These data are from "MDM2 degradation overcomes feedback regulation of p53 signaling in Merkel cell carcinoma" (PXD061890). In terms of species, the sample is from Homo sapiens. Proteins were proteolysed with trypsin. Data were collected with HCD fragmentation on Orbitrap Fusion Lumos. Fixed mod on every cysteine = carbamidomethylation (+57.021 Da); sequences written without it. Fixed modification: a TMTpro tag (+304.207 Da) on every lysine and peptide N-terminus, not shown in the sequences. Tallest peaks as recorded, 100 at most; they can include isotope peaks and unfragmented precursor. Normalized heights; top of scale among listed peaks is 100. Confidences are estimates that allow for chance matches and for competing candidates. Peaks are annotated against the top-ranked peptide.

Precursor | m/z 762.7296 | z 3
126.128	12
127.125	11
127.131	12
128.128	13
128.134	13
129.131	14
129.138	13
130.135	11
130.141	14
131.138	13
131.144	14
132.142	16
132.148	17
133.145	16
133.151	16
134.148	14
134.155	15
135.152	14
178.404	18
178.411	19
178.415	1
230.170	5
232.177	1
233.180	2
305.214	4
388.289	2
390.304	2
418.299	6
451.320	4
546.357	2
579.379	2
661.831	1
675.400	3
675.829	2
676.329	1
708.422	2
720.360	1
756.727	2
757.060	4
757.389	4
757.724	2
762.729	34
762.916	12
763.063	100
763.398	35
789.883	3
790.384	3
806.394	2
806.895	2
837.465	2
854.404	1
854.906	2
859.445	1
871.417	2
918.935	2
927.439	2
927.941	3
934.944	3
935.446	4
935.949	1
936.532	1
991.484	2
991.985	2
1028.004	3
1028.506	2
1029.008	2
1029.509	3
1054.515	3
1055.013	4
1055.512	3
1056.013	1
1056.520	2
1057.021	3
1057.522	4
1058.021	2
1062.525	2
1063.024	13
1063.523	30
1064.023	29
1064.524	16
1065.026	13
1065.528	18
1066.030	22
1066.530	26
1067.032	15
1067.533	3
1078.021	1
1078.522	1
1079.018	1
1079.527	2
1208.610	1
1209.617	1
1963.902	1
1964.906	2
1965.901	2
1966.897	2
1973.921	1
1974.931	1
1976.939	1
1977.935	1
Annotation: 451.320 y1 +K, 579.379 y2 +Q, 708.422 y3 +E, 859.445 y4 +E[+21.9819], 1208.610 y7 +SYV, 806.394 y11^2, 934.944 y13^2 +QE, 418.299 b1 +L, 546.357 b2 +Q, 675.400 b3 +E, 390.304 a1, 756.727 prec-H2O^3, 757.060 prec-NH3^3, 762.729 prec^3, 305.214 whole tag, 126.128 reporter ion, 127.125 reporter ion, 127.131 reporter ion, 128.128 reporter ion, 128.134 reporter ion, 129.131 reporter ion, 129.138 reporter ion, 130.135 reporter ion, 130.141 reporter ion, 131.138 reporter ion, 131.144 reporter ion, 132.142 reporter ion, 132.148 reporter ion, 133.145 reporter ion, 133.151 reporter ion, 134.148 reporter ion, 134.155 reporter ion, 135.152 reporter ion, 757.389 prec-NH3^3+i, 757.724 prec-NH3^3+2i, 806.895 y11^2+i, 935.446 y13^2+i, 935.949 y13^2+2i, 1209.617 y7+i
Top hit: LQETSSQSYVEEQK, carrying a sodium ion in place of a proton (+21.982 Da) at an undetermined site - 90%